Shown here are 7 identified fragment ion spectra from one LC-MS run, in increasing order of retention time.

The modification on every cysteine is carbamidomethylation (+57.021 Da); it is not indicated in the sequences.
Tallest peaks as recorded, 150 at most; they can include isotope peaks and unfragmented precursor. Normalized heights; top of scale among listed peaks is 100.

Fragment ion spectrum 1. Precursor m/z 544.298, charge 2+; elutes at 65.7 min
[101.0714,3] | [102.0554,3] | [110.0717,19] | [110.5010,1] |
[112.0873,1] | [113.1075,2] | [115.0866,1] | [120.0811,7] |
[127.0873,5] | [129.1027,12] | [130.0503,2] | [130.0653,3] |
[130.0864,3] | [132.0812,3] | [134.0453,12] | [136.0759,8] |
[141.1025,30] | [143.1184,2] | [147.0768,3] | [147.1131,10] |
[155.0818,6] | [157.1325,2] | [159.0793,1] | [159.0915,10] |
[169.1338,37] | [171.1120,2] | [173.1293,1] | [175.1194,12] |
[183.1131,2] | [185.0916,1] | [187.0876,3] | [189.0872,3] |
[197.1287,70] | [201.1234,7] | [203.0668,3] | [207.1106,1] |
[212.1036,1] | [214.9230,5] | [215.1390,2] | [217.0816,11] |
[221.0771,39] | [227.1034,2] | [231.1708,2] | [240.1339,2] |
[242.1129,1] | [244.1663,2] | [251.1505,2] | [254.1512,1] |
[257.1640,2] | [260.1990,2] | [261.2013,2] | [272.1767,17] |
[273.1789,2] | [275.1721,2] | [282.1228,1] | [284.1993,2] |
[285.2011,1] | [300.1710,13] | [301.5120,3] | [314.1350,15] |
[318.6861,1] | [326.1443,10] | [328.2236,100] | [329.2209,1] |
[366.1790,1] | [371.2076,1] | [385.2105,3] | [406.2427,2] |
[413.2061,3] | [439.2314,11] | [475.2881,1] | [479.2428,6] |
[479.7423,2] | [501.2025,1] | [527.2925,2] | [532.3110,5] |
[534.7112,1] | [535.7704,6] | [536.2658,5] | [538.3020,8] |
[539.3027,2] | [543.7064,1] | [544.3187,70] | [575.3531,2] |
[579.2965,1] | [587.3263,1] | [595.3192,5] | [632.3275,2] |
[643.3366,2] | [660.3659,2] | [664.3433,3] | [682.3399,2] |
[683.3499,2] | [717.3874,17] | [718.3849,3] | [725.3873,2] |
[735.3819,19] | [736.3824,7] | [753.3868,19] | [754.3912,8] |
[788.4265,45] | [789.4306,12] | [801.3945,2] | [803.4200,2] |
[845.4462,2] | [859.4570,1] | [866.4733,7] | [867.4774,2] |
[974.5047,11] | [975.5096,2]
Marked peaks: 101.0714: immonium Q | 129.1027: y1-H2O | 130.0864: y1-NH3 | 147.1131: y1 | 159.0915: immonium W | 272.1767: a2 | 273.1789: a2 isotope | 275.1721: y2 | 300.1710: b2 | 371.2076: b3 | 475.2881: y4 | 479.2428: y9-NH3++ | 479.7423: y9-NH3++ isotope | 532.3110: y5 | 643.3366: y6-NH3 | 660.3659: y6 | 717.3874: y7 | 718.3849: y7 isotope | 788.4265: y8 | 789.4306: y8 isotope | 974.5047: y9 | 975.5096: y9 isotope
Proposed peptide: IWAGQGSLQK
Estimated confidence: high
Not ruled out: n/a
Mods: none | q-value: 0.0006

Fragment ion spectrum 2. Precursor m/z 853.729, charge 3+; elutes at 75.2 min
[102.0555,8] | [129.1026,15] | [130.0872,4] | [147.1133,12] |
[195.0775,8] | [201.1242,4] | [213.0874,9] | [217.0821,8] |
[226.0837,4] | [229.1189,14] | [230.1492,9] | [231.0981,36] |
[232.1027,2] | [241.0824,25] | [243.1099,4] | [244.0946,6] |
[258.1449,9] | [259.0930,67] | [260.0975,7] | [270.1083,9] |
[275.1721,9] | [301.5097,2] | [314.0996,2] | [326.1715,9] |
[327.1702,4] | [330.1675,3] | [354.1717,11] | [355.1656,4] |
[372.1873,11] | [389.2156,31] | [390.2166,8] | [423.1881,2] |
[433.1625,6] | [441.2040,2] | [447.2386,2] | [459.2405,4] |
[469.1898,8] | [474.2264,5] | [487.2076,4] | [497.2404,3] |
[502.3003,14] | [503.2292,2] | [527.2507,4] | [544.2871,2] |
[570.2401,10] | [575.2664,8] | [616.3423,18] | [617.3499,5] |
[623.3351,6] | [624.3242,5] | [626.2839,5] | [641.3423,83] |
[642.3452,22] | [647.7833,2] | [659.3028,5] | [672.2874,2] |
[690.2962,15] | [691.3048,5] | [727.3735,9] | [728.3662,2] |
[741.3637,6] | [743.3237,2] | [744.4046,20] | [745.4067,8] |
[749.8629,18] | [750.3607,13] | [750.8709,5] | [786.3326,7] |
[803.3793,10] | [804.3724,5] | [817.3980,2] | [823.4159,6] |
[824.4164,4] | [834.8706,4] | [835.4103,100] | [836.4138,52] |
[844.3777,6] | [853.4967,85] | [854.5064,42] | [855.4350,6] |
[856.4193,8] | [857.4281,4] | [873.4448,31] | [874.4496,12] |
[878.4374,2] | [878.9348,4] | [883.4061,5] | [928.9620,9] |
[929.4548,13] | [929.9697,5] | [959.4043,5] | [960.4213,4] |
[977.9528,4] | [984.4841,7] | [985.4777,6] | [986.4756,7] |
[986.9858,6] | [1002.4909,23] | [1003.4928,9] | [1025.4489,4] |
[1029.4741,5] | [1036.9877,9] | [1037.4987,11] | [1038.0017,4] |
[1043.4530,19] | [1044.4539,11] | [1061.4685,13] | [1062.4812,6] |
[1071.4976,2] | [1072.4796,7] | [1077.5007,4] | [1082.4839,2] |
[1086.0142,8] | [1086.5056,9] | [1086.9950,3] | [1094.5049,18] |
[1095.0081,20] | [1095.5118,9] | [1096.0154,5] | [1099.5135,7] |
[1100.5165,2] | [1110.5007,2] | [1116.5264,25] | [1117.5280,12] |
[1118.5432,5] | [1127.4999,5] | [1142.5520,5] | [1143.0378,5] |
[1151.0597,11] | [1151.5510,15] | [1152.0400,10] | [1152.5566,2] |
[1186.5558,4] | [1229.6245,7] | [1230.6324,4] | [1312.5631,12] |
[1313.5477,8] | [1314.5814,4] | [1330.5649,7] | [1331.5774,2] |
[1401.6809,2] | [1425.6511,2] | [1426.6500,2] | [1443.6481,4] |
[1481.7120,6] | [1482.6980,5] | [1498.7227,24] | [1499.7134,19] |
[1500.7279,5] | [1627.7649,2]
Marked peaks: 102.0555: a1 | 129.1026: y1-H2O | 130.0872: y1-NH3 | 147.1133: y1 | 201.1242: ID-CO internal | 217.0821: DT internal | 226.0837: NE-H2O internal | 229.1189: ID internal | 230.1492: TK internal | 231.0981: a2 | 232.1027: a2 isotope | 241.0824: b2-H2O | 243.1099: QN internal | 244.0946: NE internal | 258.1449: y2-NH3 | 259.0930: b2 | 260.0975: b2 isotope | 270.1083: PGD internal | 275.1721: y2 | 330.1675: IDT internal | 354.1717: b3-H2O | 372.1873: y3-NH3 | 389.2156: y3 | 390.2166: y3 isotope | 469.1898: b4-H2O | 487.2076: b4 | 497.2404: PGDLN internal | 502.3003: y4 | 570.2401: b5-H2O | 616.3423: y5 | 617.3499: y5 isotope | 626.2839: PGDLNE internal | 727.3735: y6-NH3 | 744.4046: y6 | 745.4067: y6 isotope | 749.8629: y13++ | 750.3607: y13++ isotope | 834.8706: b15-H2O++ | 855.4350: y7-H2O | 856.4193: y7-NH3 | 857.4281: y7-NH3 isotope | 873.4448: y7 | 874.4496: y7 isotope | 878.4374: y15++ | 878.9348: y15++ isotope | 928.9620: y16++ | 977.9528: y17-NH3++ | 984.4841: y8-H2O | 986.4756: y17++ | 986.9858: y17++ isotope | 1002.4909: y8 | 1003.4928: y8 isotope | 1036.9877: y18++ | 1043.4530: b9-H2O | 1044.4539: b9-H2O isotope | 1061.4685: b9 | 1062.4812: b9 isotope | 1094.5049: y19++ | 1095.0081: y19++ isotope | 1095.5118: y19++ 2nd isotope | 1096.0154: y19++ 3rd isotope | 1099.5135: y9-NH3 | 1100.5165: y9-NH3 isotope | 1116.5264: y9 | 1117.5280: y9 isotope | 1142.5520: y20-NH3++ | 1151.0597: y20++ | 1229.6245: y10 | 1230.6324: y10 isotope | 1312.5631: b12-H2O | 1313.5477: b12-NH3 | 1330.5649: b12 | 1331.5774: b12 isotope | 1401.6809: y12 | 1425.6511: b13-H2O | 1426.6500: b13-H2O isotope | 1443.6481: b13 | 1481.7120: y13-NH3 | 1498.7227: y13 | 1499.7134: y13 isotope | 1500.7279: y13 2nd isotope | 1627.7649: y14
Proposed peptide: EEIDTDTKEPGDLNEEQNLNQK
Estimated confidence: high
Not ruled out: n/a
Mods: none | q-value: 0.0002

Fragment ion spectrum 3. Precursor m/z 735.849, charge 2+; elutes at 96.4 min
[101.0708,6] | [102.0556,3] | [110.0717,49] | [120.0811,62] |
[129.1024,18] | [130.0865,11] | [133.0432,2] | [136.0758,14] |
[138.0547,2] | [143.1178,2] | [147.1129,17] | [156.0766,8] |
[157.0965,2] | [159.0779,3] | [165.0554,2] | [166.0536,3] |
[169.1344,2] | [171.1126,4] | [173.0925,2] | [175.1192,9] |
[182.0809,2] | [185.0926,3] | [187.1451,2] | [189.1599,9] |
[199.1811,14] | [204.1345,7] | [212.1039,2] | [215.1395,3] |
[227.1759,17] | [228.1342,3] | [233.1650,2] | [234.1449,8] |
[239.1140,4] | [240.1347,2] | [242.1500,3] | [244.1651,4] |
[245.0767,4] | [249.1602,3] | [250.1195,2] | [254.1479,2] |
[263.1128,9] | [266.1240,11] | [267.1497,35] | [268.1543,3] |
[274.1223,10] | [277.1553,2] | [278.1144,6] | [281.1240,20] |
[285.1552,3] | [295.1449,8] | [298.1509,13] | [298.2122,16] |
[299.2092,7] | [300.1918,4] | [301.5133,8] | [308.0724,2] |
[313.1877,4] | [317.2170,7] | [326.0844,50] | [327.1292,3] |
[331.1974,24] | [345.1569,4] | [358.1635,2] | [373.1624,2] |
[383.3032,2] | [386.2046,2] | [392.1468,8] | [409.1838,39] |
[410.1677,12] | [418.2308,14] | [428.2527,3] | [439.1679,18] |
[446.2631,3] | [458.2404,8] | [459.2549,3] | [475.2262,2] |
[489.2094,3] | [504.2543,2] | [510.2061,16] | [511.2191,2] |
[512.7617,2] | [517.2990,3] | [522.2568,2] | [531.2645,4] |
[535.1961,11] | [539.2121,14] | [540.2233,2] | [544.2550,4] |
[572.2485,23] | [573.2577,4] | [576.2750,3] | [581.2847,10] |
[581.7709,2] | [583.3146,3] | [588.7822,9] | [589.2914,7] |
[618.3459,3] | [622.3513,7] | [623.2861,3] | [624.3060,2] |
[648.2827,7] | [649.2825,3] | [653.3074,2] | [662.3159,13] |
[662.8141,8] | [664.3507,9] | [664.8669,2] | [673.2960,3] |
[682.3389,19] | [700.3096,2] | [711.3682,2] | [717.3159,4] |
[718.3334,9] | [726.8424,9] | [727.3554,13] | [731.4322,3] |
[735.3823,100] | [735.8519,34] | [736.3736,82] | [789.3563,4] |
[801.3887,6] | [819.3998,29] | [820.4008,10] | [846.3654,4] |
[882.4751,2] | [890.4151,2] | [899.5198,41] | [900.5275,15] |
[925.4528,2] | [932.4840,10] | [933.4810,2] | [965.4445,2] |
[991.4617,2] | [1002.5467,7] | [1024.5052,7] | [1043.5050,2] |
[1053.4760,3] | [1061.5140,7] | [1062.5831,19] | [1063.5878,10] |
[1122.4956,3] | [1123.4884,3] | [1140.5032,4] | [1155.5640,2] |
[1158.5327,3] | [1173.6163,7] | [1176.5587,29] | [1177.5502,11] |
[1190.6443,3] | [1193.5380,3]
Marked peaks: 102.0556: immonium E | 110.0717: immonium H | 120.0811: immonium F | 129.1024: y1-H2O | 130.0865: y1-NH3 | 136.0758: immonium Y | 147.1129: y1 | 157.0965: SP-CO internal | 185.0926: SP internal | 234.1449: y2 | 239.1140: HT internal | 245.0767: DE internal | 267.1497: a2 | 268.1543: a2 isotope | 295.1449: b2 | 313.1877: y3-H2O | 331.1974: y3 | 358.1635: DEI internal | 392.1468: FDE internal | 410.1677: b3 | 418.2308: y4 | 458.2404: y8-NH3++ | 489.2094: HTYS internal | 511.2191: a4 | 522.2568: y9-H2O++ | 531.2645: y9++ | 539.2121: b4 | 581.2847: y5 | 588.7822: y10++ | 653.3074: y11-H2O++ | 662.3159: y11++ | 662.8141: y11++ isotope | 682.3389: y6 | 726.8424: p-H2O++ | 735.8519: p++ | 789.3563: b6 | 801.3887: y7-H2O | 819.3998: y7 | 820.4008: y7 isotope | 890.4151: b7 | 932.4840: y8 | 933.4810: y8 isotope | 1043.5050: y9-H2O | 1053.4760: b8 | 1061.5140: y9 | 1122.4956: b9-H2O | 1140.5032: b9 | 1158.5327: y10-H2O | 1176.5587: y10
Proposed peptide: FFDEIHTYSPSK
Estimated confidence: high
Not ruled out: n/a
Mods: none | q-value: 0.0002

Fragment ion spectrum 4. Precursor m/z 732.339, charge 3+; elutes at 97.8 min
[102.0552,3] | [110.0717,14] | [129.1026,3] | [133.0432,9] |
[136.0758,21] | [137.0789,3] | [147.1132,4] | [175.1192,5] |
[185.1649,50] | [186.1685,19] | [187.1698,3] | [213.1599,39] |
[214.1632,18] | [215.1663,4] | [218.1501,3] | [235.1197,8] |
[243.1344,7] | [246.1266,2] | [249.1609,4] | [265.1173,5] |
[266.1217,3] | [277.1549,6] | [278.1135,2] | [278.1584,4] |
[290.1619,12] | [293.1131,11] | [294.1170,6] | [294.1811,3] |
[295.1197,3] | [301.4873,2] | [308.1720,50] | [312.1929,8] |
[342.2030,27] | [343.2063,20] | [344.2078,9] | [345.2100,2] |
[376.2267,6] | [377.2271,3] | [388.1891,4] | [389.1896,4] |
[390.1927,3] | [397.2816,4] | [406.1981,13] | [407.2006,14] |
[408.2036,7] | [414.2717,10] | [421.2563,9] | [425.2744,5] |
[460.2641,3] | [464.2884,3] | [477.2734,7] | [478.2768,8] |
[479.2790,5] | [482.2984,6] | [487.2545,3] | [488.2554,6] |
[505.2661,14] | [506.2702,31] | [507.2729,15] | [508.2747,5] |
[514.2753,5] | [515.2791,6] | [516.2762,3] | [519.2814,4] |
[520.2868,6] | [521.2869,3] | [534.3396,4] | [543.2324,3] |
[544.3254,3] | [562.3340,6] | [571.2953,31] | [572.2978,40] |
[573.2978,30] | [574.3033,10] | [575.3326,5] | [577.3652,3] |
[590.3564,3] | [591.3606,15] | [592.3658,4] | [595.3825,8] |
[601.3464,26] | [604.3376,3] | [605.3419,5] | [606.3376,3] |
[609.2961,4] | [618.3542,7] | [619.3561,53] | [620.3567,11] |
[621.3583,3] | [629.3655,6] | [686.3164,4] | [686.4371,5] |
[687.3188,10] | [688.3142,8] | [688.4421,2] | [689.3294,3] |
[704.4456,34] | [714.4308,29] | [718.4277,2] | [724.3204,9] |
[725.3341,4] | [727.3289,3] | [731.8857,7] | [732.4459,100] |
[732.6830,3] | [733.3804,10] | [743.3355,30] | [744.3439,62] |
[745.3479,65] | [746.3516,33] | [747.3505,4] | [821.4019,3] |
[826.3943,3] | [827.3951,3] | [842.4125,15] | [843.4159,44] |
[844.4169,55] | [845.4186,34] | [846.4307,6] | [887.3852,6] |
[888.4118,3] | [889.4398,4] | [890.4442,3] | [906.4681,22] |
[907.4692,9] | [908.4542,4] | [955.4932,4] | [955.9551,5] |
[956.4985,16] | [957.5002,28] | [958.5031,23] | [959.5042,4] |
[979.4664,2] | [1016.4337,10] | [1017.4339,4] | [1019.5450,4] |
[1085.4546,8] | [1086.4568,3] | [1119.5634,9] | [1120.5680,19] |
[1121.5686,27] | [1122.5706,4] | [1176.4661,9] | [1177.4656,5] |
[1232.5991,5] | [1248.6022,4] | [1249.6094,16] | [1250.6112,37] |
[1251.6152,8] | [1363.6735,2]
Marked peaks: 102.0552: immonium E | 110.0717: immonium H | 129.1026: y1-H2O | 133.0432: immonium C(cam) | 136.0758: immonium Y | 137.0789: immonium Y isotope | 147.1132: y1 | 218.1501: y2 | 414.2717: y4 | 629.3655: y6 | 724.3204: b7 | 887.3852: b8 | 889.4398: y8-NH3 | 890.4442: y8-NH3 isotope | 906.4681: y8 | 907.4692: y8 isotope | 1016.4337: b9 | 1017.4339: b9 isotope | 1019.5450: y9 | 1176.4661: b10 | 1177.4656: b10 isotope
Proposed peptide: VEDHSGVYECIYNTNPVAK
Estimated confidence: fairly high
Not ruled out: n/a
Mods: only the fixed ones | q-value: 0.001

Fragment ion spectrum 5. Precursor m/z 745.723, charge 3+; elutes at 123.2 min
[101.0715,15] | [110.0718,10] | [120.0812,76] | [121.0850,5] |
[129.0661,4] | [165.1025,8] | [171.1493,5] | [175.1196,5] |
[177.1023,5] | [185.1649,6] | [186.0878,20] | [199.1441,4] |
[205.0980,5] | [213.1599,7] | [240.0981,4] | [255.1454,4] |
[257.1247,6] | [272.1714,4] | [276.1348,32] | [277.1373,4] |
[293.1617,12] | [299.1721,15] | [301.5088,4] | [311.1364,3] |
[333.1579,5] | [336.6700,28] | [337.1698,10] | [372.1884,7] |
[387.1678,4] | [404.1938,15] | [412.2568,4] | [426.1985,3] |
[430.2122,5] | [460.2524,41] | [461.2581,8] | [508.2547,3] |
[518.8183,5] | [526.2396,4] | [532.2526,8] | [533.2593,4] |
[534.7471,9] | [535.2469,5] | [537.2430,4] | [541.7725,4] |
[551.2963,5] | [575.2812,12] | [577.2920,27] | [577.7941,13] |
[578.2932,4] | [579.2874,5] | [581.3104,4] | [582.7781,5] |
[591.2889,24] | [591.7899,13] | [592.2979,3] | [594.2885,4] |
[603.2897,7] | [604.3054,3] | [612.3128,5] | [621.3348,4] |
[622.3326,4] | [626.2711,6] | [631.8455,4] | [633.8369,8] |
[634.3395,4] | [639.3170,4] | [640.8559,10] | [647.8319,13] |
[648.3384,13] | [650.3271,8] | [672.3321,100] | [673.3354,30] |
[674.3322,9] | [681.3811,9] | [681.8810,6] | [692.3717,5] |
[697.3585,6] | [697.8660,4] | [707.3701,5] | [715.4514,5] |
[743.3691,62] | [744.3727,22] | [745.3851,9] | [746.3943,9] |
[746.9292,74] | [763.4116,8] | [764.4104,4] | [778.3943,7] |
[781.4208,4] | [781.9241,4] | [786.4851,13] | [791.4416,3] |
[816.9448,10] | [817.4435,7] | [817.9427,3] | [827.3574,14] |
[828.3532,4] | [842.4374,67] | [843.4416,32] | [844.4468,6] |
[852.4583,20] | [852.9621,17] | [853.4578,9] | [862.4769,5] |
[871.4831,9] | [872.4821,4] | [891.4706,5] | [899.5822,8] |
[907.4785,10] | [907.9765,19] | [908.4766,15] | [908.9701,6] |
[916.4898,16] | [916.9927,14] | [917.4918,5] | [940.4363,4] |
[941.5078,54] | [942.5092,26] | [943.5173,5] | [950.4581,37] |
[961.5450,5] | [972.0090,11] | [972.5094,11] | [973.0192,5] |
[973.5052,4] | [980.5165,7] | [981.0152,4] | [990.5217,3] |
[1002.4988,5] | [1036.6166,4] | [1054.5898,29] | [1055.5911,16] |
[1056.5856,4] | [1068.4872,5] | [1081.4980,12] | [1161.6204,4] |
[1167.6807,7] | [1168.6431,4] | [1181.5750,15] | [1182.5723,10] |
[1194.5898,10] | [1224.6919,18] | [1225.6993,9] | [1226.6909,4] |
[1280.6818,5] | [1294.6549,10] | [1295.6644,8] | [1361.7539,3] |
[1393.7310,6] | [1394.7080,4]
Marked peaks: 101.0715: a2 | 110.0718: immonium H | 120.0812: immonium F | 121.0850: immonium F isotope | 129.0661: b2 | 171.1493: VV-CO internal | 175.1196: y1 | 177.1023: GF-CO internal | 185.1649: IV-CO internal | 199.1441: VV internal | 205.0980: GF internal | 213.1599: IV internal | 255.1454: y2-NH3 | 257.1247: QQ internal | 272.1714: y2 | 276.1348: b3 | 277.1373: b3 isotope | 333.1579: GFQ internal | 336.6700: y6++ | 337.1698: y6++ isotope | 372.1884: y7++ | 387.1678: b4-NH3 | 404.1938: b4 | 460.2524: y4 | 461.2581: y4 isotope | 526.2396: b11-NH3++ | 532.2526: b5 | 533.2593: b5 isotope | 534.7471: b11++ | 535.2469: b11++ isotope | 575.2812: y5 | 582.7781: b12-NH3++ | 591.2889: b12++ | 591.7899: b12++ isotope | 603.2897: b6 | 639.3170: b13-NH3++ | 647.8319: b13++ | 648.3384: b13++ isotope | 672.3321: y6 | 673.3354: y6 isotope | 681.3811: y13++ | 681.8810: y13++ isotope | 743.3691: y7 | 744.3727: y7 isotope | 781.4208: y15++ | 781.9241: y15++ isotope | 816.9448: y16++ | 817.4435: y16++ isotope | 817.9427: y16++ 2nd isotope | 842.4374: y8 | 843.4416: y8 isotope | 844.4468: y8 2nd isotope | 852.4583: y17++ | 852.9621: y17++ isotope | 853.4578: y17++ 2nd isotope | 907.4785: y18-H2O++ | 907.9765: y18-NH3++ | 908.4766: y18-NH3++ isotope | 908.9701: y18-NH3++ 2nd isotope | 916.4898: y18++ | 916.9927: y18++ isotope | 917.4918: y18++ 2nd isotope | 941.5078: y9 | 942.5092: y9 isotope | 943.5173: y9 2nd isotope | 972.0090: y19-NH3++ | 972.5094: y19-NH3++ isotope | 973.0192: y19-NH3++ 2nd isotope | 980.5165: y19++ | 981.0152: y19++ isotope | 1054.5898: y10 | 1055.5911: y10 isotope | 1056.5856: y10 2nd isotope | 1068.4872: b11 | 1167.6807: y11 | 1181.5750: b12 | 1182.5723: b12 isotope | 1224.6919: y12 | 1225.6993: y12 isotope | 1294.6549: b13 | 1295.6644: b13 isotope | 1361.7539: y13 | 1393.7310: b14
Proposed peptide: AGFQQAAAEHGLIVVAPDTSPR
Estimated confidence: high
Not ruled out: n/a
Mods: none | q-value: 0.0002

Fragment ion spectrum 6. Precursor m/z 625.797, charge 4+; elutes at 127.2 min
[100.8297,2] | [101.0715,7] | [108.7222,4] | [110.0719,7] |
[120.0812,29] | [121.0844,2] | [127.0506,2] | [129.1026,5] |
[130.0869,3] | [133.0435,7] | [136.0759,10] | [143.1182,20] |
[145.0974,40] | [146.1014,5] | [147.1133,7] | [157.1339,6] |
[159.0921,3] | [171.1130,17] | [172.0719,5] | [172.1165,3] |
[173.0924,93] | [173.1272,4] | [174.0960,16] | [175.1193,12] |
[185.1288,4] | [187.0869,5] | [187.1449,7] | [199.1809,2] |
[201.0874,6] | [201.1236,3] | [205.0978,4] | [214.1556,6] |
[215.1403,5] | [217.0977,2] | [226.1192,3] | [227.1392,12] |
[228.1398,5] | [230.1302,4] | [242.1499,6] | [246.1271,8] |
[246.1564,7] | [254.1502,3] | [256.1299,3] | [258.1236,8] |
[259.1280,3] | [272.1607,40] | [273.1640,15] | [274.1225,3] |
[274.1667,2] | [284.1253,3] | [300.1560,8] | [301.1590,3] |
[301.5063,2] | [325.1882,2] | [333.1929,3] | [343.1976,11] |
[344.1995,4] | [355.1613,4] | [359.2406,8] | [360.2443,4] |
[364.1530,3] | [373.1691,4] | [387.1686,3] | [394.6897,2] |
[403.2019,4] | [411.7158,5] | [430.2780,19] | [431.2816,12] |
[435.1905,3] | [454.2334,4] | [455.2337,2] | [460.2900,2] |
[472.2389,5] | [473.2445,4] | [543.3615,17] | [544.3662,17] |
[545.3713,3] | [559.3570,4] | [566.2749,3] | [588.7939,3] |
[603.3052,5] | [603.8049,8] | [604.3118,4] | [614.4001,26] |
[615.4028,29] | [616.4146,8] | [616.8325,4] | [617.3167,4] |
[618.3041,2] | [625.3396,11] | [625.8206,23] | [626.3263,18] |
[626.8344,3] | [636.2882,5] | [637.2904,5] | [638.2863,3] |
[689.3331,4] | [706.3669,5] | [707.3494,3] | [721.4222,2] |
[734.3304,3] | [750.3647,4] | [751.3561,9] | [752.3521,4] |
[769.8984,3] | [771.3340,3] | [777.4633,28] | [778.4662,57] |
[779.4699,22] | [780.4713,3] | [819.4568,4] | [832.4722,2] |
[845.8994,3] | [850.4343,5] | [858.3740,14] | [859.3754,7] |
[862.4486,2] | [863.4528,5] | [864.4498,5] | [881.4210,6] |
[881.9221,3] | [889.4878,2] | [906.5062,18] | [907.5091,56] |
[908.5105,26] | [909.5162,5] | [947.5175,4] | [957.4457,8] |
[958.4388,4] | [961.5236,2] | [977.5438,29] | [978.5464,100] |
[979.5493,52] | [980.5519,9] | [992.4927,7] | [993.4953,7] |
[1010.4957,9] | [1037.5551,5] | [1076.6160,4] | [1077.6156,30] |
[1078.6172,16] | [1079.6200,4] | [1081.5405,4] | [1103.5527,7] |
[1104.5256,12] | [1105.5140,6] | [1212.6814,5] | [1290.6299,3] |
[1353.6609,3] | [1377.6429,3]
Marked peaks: 110.0719: immonium H | 120.0812: immonium F | 121.0844: immonium F isotope | 129.1026: y1-H2O | 130.0869: y1-NH3 | 133.0435: immonium C(cam) | 147.1133: y1 | 159.0921: immonium W | 172.0719: b2 | 333.1929: y2 | 637.2904: y11-NH3++ | 689.3331: y12++ | 734.3304: b7-NH3 | 751.3561: b7 | 771.3340: y6 | 850.4343: b8 | 858.3740: y7 | 859.3754: y7 isotope | 957.4457: y8 | 1104.5256: y9 | 1105.5140: b10-H2O | 1290.6299: y11 | 1377.6429: y12
Proposed peptide: GNLTHNNVCLSSVFVSEDGHWK
Estimated confidence: fairly high
Not ruled out: n/a
Mods: only the fixed ones | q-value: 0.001

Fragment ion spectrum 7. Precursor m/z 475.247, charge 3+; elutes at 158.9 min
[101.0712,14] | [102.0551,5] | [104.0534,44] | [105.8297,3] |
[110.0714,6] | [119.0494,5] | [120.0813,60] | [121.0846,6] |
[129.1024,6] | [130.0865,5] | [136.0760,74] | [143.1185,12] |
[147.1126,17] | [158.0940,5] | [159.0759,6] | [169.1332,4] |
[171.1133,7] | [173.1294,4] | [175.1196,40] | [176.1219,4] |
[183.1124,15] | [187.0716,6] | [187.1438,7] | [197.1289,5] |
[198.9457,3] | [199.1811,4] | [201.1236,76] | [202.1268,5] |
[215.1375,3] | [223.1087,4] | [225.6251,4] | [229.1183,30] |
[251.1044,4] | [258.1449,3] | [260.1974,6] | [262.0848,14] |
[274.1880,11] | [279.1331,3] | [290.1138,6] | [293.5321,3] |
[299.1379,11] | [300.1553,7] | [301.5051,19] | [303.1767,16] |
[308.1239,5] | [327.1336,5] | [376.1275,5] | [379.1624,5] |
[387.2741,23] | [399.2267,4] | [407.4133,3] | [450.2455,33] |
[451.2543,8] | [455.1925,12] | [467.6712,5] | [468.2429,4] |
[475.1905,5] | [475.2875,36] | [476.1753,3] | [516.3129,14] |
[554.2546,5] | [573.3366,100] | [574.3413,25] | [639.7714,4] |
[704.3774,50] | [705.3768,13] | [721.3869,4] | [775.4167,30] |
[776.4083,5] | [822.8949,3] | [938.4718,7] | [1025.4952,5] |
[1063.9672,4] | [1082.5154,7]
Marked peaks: 102.0551: immonium E | 104.0534: immonium M | 136.0760: immonium Y | 143.1185: IG-CO internal | 158.0940: y1-NH3 | 159.0759: GE-CO internal | 171.1133: IG internal | 175.1196: y1 | 176.1219: y1 isotope | 187.0716: GE internal | 201.1236: a2 | 202.1268: a2 isotope | 223.1087: SY-CO internal | 229.1183: b2 | 251.1044: SY internal | 258.1449: IGS internal | 274.1880: y2 | 290.1138: GSY-H2O internal | 300.1553: GEL internal | 308.1239: GSY internal | 379.1624: GSYA internal | 387.2741: y3 | 399.2267: b4 | 468.2429: b5-H2O | 516.3129: y4 | 573.3366: y5 | 574.3413: y5 isotope | 704.3774: y6 | 705.3768: y6 isotope | 775.4167: y7 | 938.4718: y8 | 1025.4952: y9 | 1082.5154: y10
Proposed peptide: DLIGSYAMGELVR
Estimated confidence: high
Not ruled out: n/a
Mods: none | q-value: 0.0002

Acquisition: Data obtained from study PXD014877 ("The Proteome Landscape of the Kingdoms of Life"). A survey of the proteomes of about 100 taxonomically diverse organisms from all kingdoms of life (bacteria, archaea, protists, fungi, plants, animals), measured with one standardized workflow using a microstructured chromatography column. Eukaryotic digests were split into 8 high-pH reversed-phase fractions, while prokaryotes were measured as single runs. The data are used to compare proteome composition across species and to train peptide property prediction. The sample: organism: Gallus gallus; fraction: high-pH fraction 7. The digesting enzyme was trypsin. The peptide ions were fragmented by HCD; the mass spectrometer was Q Exactive.